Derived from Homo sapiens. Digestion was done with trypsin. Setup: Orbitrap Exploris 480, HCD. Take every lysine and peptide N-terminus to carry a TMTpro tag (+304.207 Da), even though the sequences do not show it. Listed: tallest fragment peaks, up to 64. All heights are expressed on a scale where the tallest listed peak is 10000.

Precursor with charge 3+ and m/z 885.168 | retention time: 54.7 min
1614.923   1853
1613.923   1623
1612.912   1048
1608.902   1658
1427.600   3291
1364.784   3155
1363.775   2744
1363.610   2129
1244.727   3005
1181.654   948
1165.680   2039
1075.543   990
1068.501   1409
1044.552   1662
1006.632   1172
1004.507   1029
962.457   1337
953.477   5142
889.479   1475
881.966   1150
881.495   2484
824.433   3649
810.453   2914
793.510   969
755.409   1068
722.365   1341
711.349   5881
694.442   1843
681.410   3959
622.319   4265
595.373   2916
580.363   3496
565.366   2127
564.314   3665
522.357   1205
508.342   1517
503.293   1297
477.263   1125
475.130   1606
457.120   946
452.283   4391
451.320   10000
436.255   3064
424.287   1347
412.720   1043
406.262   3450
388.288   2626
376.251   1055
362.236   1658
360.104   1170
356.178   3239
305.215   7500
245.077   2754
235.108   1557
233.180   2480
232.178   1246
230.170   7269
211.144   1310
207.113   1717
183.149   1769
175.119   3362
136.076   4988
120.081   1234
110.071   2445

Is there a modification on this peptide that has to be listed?
Modifications to report: none.

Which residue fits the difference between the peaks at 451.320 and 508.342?
Measured gap 57.022 versus residue mass 57.021: a match to glycine (G).

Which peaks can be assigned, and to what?
120.08 (imm. F), 305.22 (intact tag), 424.29 (a1), 451.32 (y1), 452.28 (b1), 508.34 (y2), 565.37 (b2), 595.37 (y3), 694.44 (y4), 793.51 (y5), 1181.65 (y9)

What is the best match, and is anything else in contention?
{"FIMESGAKGCEVVVSGK": "high, 99%"}

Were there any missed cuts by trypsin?
1: after K8.

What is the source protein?
Small ribosomal subunit protein uS3 (RPS3, P23396), residues 125 to 141.

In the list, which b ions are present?
b1 and b2.